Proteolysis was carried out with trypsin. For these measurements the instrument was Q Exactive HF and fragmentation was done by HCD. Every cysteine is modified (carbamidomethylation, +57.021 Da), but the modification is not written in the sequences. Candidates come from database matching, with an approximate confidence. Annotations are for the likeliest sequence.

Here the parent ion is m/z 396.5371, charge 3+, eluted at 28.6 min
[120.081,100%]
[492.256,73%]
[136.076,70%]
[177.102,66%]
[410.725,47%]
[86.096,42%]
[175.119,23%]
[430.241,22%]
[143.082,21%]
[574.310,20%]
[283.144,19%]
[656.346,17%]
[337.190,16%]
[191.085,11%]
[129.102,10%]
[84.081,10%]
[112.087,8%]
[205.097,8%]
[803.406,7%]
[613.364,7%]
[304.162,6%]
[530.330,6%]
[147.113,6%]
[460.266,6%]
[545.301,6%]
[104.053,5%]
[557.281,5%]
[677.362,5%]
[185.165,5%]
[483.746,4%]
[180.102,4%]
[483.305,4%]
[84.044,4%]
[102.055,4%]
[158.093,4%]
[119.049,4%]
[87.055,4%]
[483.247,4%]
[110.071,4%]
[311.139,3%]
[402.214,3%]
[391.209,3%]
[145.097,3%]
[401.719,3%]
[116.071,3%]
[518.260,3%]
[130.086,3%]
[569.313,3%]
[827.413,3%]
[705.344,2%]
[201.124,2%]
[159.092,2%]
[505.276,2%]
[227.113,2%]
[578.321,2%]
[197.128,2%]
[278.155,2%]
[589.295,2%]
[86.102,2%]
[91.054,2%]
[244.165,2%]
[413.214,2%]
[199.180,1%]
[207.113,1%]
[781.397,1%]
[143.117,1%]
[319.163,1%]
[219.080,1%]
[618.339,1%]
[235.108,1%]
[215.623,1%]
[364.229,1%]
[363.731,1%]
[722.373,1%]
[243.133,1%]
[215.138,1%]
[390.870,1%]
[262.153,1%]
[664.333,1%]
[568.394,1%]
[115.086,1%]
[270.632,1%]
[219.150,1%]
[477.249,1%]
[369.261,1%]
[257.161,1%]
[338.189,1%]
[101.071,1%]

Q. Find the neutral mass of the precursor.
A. The value is 1186.589 Da, the product of (m/z − 1.00728) and 3.

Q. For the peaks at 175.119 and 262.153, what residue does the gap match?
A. The match is serine (S): gap 87.034, residue mass 87.032.

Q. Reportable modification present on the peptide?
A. Negative.

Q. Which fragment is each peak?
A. 175.119: y1, 262.153: y2, 430.241: y4, 215.623: y4 2+, 337.190: y6 2+, 410.725: y7 2+, 492.256: y8 2+, 205.097: b2, 158.093: y1-NH3, 413.214: y4-NH3, 207.113: y4-NH3 2+, 569.313: y5-NH3, 656.346: y6-NH3, 401.719: y7-H2O 2+, 402.214: y7-NH3 2+, 483.247: y8-H2O 2+, 483.746: y8-NH3 2+, 557.281: y9-NH3 2+, 177.102: a2, 235.108: int(FS), 283.144: int(FY-CO), 311.139: int(FY), 391.209: int(FSR), 112.087: imm. R-NH3, 120.081: imm. F, 136.076: imm. Y

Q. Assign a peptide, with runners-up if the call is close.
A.
- GFYFSRPASR (almost certain)

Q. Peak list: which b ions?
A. b2.

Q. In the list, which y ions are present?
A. y1, y2, y4, y6, y7 and y8.

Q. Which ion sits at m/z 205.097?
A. m/z 205.097 is due to b2, that is, the first 2 residues (GF), charge 1+.